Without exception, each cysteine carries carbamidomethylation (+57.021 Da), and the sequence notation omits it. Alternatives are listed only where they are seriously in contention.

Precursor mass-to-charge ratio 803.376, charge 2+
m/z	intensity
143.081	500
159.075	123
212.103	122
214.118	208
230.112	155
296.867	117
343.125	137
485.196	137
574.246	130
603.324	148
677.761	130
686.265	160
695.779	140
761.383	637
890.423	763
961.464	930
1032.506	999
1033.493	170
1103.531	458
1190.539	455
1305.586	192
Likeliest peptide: AAASDSAAAESAAQASAR [very strong]
Chemical formula: C62H104N22O28
Intensity explained: 81%
Observed mass: 1604.737 Da
Order not shown by the fragments: D5-S6, S11-A12, A13-R18
Peak annotations: 603.32 (y6) | 761.38 (y8) | 890.42 (y9) | 961.46 (y10) | 1032.51 (y11) | 1103.53 (y12) | 1305.59 (y14) | 143.08 (b2) | 214.12 (b3) | 574.25 (b7) | 485.20 (b6-H2O) | 159.08 (int AS) | 212.10 (int AAS-H2O) | 230.11 (int AAS)

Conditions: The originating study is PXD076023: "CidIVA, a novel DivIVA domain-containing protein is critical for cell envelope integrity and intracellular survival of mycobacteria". Sample details: organism: Mycobacterium smegmatis; material: cell lysate immunoprecipitate; treatment: anti-FLAG pull-down; time: 12 h growth. Enzyme used for proteolysis: trypsin. Mass spectrometer: orbitrap. Fragmentation method: HCD.